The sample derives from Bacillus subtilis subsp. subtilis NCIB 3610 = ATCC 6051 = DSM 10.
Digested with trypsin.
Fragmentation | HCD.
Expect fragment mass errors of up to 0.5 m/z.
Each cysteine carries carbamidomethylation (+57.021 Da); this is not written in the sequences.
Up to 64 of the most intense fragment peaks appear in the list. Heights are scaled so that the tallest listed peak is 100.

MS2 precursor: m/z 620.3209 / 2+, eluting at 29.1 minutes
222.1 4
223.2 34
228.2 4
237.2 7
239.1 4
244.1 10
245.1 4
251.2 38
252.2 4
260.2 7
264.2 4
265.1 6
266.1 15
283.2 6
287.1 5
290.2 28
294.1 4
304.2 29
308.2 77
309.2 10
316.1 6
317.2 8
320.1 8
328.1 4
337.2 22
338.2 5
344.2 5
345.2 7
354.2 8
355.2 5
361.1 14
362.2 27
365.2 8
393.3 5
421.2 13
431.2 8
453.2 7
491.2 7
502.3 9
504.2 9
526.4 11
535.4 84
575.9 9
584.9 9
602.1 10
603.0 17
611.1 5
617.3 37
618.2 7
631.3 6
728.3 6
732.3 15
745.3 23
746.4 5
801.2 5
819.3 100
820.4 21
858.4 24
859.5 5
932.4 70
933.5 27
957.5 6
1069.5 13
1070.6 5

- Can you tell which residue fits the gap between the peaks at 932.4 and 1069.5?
  It works out to 137.1, which fits histidine (H) (residue mass 137.1).

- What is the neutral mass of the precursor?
  First m/z − 1.00728, then × 2: 1238.627 Da.

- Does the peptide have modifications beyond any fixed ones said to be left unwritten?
  No modifications to list.

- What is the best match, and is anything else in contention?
  AVHLSDLAEER
Confidence in the match: confident

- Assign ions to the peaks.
  287.1	y2-NH3
290.2	b3-H2O
304.2	y2
308.2	b3
393.3	a4
421.2	b4
504.2	y4
526.4	y9-H2O++
535.4	y9++
575.9	y10-H2O++
584.9	y10++
617.3	y5
618.2	y5 13C
732.3	y6
819.3	y7
820.4	y7 13C
932.4	y8
933.5	y8 13C
1069.5	y9
1070.6	y9 13C

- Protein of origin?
  HTH-type transcriptional regulator YtlI (ytlI, O35038), residues 179 to 189.

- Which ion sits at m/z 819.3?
  The peak at m/z 819.3 is assigned to y7, which represents the last 7 residues (SDLAEER), charge 1+.